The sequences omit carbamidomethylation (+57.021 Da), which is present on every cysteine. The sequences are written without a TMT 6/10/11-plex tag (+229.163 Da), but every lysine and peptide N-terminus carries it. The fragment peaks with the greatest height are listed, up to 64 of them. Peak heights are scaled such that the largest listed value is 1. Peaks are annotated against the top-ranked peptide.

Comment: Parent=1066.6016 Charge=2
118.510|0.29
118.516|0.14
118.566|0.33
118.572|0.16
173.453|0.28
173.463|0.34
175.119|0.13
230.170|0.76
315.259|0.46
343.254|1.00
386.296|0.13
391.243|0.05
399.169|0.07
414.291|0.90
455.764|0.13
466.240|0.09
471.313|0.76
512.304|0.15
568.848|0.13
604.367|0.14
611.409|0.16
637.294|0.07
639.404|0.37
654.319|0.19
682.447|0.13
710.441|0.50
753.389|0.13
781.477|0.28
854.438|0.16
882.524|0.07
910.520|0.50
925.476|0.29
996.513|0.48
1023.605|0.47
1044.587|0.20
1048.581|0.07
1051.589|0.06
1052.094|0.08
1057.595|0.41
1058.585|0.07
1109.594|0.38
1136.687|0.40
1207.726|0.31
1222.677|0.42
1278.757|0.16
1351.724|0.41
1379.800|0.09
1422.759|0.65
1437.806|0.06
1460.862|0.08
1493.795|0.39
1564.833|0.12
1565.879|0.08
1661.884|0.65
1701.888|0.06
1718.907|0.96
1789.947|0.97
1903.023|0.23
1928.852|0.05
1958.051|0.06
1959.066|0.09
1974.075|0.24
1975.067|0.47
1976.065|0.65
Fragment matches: 175.119 (y(1) +R), 466.240 (y(4) +GFS), 654.319 (y(6) +ST), 753.389 (y(7) +V), 854.438 (y(8) +T), 925.476 (y(9) +A), 996.513 (y(10) +A), 1109.594 (y(11) +L), 1222.677 (y(12) +L), 1351.724 (y(13) +E), 1422.759 (y(14) +A), 1493.795 (y(15) +A), 1564.833 (y(16) +A), 1661.884 (y(17) +P), 1718.907 (y(18) +G), 1789.947 (y(19) +A), 343.254 (b(1) +L), 414.291 (b(2) +A), 471.313 (b(3) +G), 639.404 (b(5) +PA), 710.441 (b(6) +A), 781.477 (b(7) +A), 910.520 (b(8) +E), 1023.605 (b(9) +L), 1136.687 (b(10) +L), 1207.726 (b(11) +A), 1278.757 (b(12) +A), 1379.800 (b(13) +T), 637.294 (y(6)-NH3), 1701.888 (y(18)-NH3), 1460.862 (b(14)-H2O), 315.259 (a(1)), 386.296 (a(2)), 611.409 (a(5)), 682.447 (a(6)), 882.524 (a(8)), 1057.595 (p-H2O++), 230.170 (cleaved tag)
Match: LAGPAAAELLAATVSTGFSR (99%)
Calculated mass: 2131.1840 Da; Share of listed intensity explained: 76%; Bond coverage: 16 of 19; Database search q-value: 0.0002; Protein match: Protein MENT (MENT, Q9BUN1); Measured neutral mass: 2131.189 Da

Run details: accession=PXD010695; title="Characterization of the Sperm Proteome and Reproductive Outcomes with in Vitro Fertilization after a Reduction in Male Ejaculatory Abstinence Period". Sample source (organism): Homo sapiens. Experimental condition: material: sperm from semen; clinical group: normal. Cleaved with trypsin. Fragmentation by HCD; spectra measured on Orbitrap Fusion.